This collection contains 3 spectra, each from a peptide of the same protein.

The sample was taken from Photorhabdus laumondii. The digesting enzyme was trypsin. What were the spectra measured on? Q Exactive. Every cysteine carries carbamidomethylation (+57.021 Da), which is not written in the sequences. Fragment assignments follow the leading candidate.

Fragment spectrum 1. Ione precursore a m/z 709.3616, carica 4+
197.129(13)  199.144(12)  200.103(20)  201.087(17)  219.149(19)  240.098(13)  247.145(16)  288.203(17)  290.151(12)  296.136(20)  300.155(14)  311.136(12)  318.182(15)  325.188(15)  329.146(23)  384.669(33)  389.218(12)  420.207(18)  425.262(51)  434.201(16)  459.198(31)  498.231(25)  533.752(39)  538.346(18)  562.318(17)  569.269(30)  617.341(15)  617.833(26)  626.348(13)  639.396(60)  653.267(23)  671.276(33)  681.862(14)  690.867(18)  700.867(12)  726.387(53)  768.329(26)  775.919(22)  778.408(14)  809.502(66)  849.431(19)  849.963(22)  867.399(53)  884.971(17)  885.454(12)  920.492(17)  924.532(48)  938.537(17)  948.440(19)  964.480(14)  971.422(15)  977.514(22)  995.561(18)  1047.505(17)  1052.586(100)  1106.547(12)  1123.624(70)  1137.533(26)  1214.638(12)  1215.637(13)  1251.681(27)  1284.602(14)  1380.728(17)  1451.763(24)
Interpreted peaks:
  197.129 int(PV)
  200.103 int(QA)
  201.087 int(AE)
  219.149 int(FV-CO)
  247.145 int(FV)
  288.203 y2
  290.151 int(AAF)
  296.136 b3
  300.155 int(VAE)
  311.136 int(AEQ-H2O)
  318.182 int(AFV)
  325.188 int(PVQ)
  329.146 int(AEQ)
  384.669 b7++
  389.218 int(AAFV)
  425.262 y3
  434.201 b8++
  459.198 b4
  498.231 b9++
  533.752 b10++
  538.346 y4
  562.318 y11++
  569.269 b11++
  617.341 y12-H2O++
  617.833 y12-NH3++
  626.348 y12++
  639.396 y5
  653.267 b6-H2O
  671.276 b6
  681.862 y13-H2O++
  690.867 y13++
  726.387 y14++
  768.329 b7
  775.919 y15++
  809.502 y7
  867.399 b8
  884.971 y17++
  920.492 y18++
  924.532 y8
  995.561 y9
  1052.586 y10
  1123.624 y11
  1137.533 b11
  1251.681 y12
  1284.602 b12
  1380.728 y13
  1451.763 y14
Top hit: GTHYPDPVQAAFVAEQAGADGITIHLR
Conf.: very high, 99%

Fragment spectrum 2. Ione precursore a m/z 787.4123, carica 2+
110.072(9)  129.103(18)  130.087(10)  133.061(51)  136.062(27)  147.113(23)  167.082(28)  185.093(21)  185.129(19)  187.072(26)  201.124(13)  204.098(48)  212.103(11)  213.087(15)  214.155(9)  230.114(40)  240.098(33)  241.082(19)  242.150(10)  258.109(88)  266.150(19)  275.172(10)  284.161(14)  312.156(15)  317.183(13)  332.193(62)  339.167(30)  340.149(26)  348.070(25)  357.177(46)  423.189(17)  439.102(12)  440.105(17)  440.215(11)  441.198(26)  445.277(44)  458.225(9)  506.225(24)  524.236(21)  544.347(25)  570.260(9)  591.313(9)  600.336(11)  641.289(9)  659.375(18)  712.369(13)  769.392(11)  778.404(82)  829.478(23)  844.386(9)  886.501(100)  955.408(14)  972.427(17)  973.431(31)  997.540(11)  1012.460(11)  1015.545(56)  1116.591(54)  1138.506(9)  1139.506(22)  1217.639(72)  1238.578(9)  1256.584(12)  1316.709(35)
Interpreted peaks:
  129.103 y1-H2O
  130.087 y1-NH3
  147.113 y1
  187.072 int(EG)
  201.124 int(VT)
  230.114 a2
  240.098 b2-H2O
  241.082 b2-NH3
  258.109 b2
  275.172 y2
  332.193 y3
  339.167 b3-H2O
  340.149 b3-NH3
  357.177 b3
  440.215 b4-H2O
  441.198 b4-NH3
  445.277 y4
  458.225 b4
  544.347 y5
  659.375 y6
  778.404 parent-H2O++
  829.478 y8
  886.501 y9
  997.540 y10-H2O
  1012.460 b10-H2O
  1015.545 y10
  1116.591 y11
  1217.639 y12
  1316.709 y13
Top hit: QEVTTEGGLDVIGQK
Conf.: high, 90%

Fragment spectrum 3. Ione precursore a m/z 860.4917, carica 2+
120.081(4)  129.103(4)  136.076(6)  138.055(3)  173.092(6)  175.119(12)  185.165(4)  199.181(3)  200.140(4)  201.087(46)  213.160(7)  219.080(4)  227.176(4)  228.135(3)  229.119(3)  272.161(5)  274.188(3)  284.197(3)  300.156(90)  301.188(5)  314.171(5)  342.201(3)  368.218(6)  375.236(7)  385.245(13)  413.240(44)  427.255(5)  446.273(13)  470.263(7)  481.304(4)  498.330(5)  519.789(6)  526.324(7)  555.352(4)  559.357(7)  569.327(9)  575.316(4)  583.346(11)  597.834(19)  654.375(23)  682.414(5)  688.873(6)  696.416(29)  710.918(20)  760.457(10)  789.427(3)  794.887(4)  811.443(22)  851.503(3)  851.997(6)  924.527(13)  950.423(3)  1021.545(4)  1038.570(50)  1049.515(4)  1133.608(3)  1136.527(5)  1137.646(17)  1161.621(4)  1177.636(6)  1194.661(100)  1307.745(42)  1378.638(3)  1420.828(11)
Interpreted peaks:
  173.092 a2
  175.119 y1
  185.165 int(VL-CO)
  199.181 int(LL-CO)
  200.140 int(NI-CO)
  201.087 b2
  213.160 int(VL)
  227.176 int(LL)
  228.135 int(NI)
  229.119 int(EV)
  272.161 a3
  274.188 y2
  284.197 int(LLG)
  300.156 b3
  342.201 int(EVL)
  375.236 y3
  385.245 a4
  413.240 b4
  446.273 y4
  498.330 a5
  519.789 y9++
  526.324 b5
  555.352 a6
  559.357 y5
  569.327 y10++
  583.346 b6
  597.834 y11++
  654.375 y12++
  682.414 b7
  696.416 y6
  710.918 y13++
  760.457 y14++
  811.443 y7
  924.527 y8
  1021.545 y9-NH3
  1038.570 y9
  1137.646 y10
  1161.621 b11
  1177.636 y11-NH3
  1194.661 y11
  1307.745 y12
  1420.828 y13
Top hit: AEVLLGVNIDHIATVR
Conf.: very high, 99%

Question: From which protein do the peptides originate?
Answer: Pyridoxine 5'-phosphate synthase (pdxJ, Q7N1X8).

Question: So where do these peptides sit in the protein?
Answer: AEVLLGVNIDHIATVR (2-17), GTHYPDPVQAAFVAEQAGADGITIHLR (21-47), QEVTTEGGLDVIGQK (99-113).

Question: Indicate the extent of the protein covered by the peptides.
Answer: Together they cover 58 out of 243 residues (24%).